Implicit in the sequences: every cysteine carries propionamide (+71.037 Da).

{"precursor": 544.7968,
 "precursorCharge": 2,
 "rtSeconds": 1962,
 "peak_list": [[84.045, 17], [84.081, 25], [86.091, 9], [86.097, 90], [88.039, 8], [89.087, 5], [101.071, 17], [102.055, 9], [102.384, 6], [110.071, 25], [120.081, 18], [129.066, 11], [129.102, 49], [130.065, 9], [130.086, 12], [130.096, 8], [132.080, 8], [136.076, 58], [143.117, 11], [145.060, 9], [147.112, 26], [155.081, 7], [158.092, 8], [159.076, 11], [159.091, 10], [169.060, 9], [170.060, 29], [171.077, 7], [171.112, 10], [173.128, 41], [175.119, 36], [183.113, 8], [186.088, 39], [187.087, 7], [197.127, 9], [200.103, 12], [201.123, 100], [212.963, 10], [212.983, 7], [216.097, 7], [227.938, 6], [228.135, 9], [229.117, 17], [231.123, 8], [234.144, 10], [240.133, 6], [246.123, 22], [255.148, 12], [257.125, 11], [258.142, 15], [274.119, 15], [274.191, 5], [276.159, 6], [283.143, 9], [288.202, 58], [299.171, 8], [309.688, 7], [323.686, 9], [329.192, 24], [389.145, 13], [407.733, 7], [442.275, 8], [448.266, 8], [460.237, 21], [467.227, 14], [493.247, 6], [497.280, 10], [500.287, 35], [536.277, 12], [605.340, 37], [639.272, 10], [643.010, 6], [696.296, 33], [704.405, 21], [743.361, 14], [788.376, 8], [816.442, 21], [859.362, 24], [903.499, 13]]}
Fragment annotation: 175.119 = y1, 329.192 = y3, 442.275 = y4, 605.340 = y5, 704.405 = y6, 903.499 = y8, 186.088 = b2, 257.125 = b3, 169.060 = b2-NH3, 467.227 = b5-NH3, 743.361 = b7-NH3, 158.092 = a2, 536.277 = parent-NH3++, 299.171 = int. AQV, 84.045 = immonium Q-NH3, 86.097 = immonium L/I, 101.071 = immonium Q, 136.076 = immonium Y
Candidate: GQAQVYLPGR - high, 99%
PTMs: none
Formula: C48H77N15O14
Monoisotopic mass: 1087.5774 Da
Explained intensity: 32%
Backbone bonds with an ion: 7 of 9
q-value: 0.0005
Residues the ladder does not order: G1-Q2, P8-G9

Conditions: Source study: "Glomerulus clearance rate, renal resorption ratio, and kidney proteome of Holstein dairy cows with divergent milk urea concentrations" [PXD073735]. Taxon: Bos taurus. Digestion: trypsin. Spectra were acquired on Q Exactive HF.